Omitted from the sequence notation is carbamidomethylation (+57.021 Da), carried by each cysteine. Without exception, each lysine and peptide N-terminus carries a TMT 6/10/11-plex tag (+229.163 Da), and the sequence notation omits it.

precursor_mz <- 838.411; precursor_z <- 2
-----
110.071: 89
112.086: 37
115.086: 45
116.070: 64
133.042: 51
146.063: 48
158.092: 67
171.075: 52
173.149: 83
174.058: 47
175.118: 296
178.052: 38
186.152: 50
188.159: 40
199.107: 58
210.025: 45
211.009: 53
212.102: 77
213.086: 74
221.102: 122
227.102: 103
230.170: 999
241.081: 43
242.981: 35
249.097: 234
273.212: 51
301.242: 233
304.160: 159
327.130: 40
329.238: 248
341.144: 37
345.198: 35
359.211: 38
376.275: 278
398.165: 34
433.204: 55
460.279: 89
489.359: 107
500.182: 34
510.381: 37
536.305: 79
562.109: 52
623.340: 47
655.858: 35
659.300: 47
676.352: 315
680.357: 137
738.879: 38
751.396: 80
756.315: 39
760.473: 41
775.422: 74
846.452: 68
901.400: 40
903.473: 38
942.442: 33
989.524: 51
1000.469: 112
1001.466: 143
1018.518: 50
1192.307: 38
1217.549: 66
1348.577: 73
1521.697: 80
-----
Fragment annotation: y1 = 175.12 | y2 = 304.16 | y3 = 433.20 | y5 = 659.30 | y8 = 901.40 | y9 = 1000.47 | b1 = 329.24 | b2 = 460.28 | b4 = 676.35 | b5 = 775.42 | b6 = 846.45 | b7 = 903.47 | y1-NH3 = 158.09 | y6-NH3 = 756.32 | a1 = 301.24 | int NPE = 341.14 | int GNPE = 398.17 | immonium R-NH3 = 112.09 | intact tag = 230.17
Best match: VMTDVAGNPEEER
Estimated confidence: 0.99
Modifications: only the fixed ones
Formula: C66[13C]4H115N18[15N]O26S
Intensity explained: 49%
Bonds covered: 10 of 12
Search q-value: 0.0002
Precursor neutral mass: 1674.807 Da
Stretches of unproven order: T3-D4, P9-E10

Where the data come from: The sample under study is from Homo sapiens. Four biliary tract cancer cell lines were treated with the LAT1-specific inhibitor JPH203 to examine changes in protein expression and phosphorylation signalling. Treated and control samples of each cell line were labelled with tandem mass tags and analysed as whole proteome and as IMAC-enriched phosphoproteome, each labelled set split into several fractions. Cells treated with JPH203 for 1 day; proteins digested, TMT-labelled, phosphopeptides enriched by immobilized metal affinity chromatography (IMAC) or whole proteome analysed; fractionated; LC-MS/MS on Q Exactive with MS2-based TMT quantitation. Experimental condition: strain: KKU-055; material: biliary tract cancer cells; extract: whole proteome. Digestion protease: trypsin. MS used: Q Exactive.